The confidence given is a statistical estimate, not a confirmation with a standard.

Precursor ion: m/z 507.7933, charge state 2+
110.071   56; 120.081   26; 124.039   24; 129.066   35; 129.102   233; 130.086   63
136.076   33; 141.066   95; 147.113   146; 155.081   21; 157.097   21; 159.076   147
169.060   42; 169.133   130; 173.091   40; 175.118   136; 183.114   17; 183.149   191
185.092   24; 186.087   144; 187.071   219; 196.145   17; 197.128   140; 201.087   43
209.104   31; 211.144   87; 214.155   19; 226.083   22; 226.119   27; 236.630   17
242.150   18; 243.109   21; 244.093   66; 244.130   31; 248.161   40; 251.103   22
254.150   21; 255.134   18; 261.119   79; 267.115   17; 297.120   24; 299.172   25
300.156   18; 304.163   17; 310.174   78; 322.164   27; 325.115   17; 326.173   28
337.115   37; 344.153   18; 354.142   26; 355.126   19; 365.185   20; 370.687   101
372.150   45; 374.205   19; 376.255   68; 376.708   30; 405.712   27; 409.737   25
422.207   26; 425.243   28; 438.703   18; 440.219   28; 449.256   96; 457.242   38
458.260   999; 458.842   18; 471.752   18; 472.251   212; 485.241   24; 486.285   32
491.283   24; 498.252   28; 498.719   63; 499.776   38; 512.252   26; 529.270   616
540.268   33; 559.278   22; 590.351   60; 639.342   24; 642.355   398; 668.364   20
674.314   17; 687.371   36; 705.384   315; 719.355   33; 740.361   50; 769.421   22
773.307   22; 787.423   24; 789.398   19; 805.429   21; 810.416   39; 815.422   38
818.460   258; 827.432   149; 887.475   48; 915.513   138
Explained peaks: 147.113 = y1 +K | 248.161 = y2 +T | 376.255 = y3 +K | 491.283 = y4 +D | 590.351 = y5 +V | 705.384 = y6 +D | 818.460 = y7 +I | 409.737 = y7^2 | 915.513 = y8 +P | 458.260 = y8^2 | 197.128 = b2 +VP | 425.243 = b4 +ID | 639.342 = b6 +VD | 129.102 = y1-H2O | 130.086 = y1-NH3 | 687.371 = y6-H2O | 449.256 = y8-H2O^2 | 169.133 = a2 | 326.173 = int PID | 540.268 = int PIDVD | 668.364 = int PIDVDK
Rank 1: VPIDVDKTK [99%]
Calculated monoisotopic mass: 1013.5757 Da; Matched intensity: 39%; Backbone bonds with an ion: 8 of 8; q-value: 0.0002; Specificity: one end was not made by the enzyme

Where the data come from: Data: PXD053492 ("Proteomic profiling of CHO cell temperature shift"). organism=Cricetulus griseus. Conditions of this sample: strain: CHO-K1 (monoclonal antibody producing); material: cells; medium: SFM-II; treatment: 37 °C (no shift). Protein digestion was performed with trypsin. Acquisition: HCD on Orbitrap Eclipse.